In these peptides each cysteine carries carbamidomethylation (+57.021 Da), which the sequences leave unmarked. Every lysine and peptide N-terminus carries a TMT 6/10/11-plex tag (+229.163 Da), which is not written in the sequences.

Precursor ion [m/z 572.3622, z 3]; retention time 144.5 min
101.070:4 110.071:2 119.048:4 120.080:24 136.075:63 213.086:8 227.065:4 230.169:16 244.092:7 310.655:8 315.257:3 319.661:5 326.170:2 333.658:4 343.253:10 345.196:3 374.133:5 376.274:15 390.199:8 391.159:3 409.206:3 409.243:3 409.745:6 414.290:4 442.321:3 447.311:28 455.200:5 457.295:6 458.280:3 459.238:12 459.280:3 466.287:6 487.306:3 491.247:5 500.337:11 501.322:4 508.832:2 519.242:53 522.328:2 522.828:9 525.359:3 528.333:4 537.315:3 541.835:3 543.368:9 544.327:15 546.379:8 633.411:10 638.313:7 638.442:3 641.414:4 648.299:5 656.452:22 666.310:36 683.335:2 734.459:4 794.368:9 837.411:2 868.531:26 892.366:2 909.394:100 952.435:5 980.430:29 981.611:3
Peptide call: LVTLPDITSVAK
Estimated probability: 0.99
Chemical formula: C73[13C]8H141N15[15N]2O22
Theoretical neutral mass: 1714.0646 Da
Error: +0.1 ppm
Share of listed intensity explained: 24%
Bond coverage: 10 of 11
Source protein: L-serine deaminase (SDSL, A0ABI7XTK5)
Residues: 229-240
Taxon: Felis catus
Precursor neutral mass: 1714.065 Da
Marked peaks:
101.070 4 ?
110.071 2 ?
119.048 4 ?
120.080 24 ?
136.075 63 ?
213.086 8 ?
227.065 4 ?
230.169 16 tag ion
244.092 7 ?
310.655 8 ?
315.257 3 a1
319.661 5 ?
326.170 2 LPD internal
333.658 4 ?
343.253 10 b1
345.196 3 ?
374.133 5 ?
376.274 15 y1
390.199 8 ?
391.159 3 ?
409.206 3 ?
409.243 3 ?
409.745 6 ?
414.290 4 ?
442.321 3 b2
447.311 28 y2
455.200 5 ?
457.295 6 ?
458.280 3 y11 3+
459.238 12 ?
459.280 3 ?
466.287 6 ?
487.306 3 ?
491.247 5 ?
500.337 11 ?
501.322 4 ?
508.832 2 ?
519.242 53 ?
522.328 2 ?
522.828 9 ?
525.359 3 b3-H2O
528.333 4 ?
537.315 3 ?
541.835 3 ?
543.368 9 b3
544.327 15 ?
546.379 8 y3
633.411 10 y4
638.313 7 ?
638.442 3 b4-H2O
641.414 4 ?
648.299 5 ?
656.452 22 b4
666.310 36 ?
683.335 2 ?
734.459 4 y5
794.368 9 ?
837.411 2 ?
868.531 26 b6
892.366 2 ?
909.394 100 ?
952.435 5 ?
980.430 29 ?
981.611 3 b7

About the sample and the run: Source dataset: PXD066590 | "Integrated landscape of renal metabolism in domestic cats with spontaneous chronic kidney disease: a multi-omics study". The sample analysed here came from Felis catus. The sample: material: kidney cortex. The proteins had been digested by trypsin. The instrument used was Orbitrap Fusion Lumos.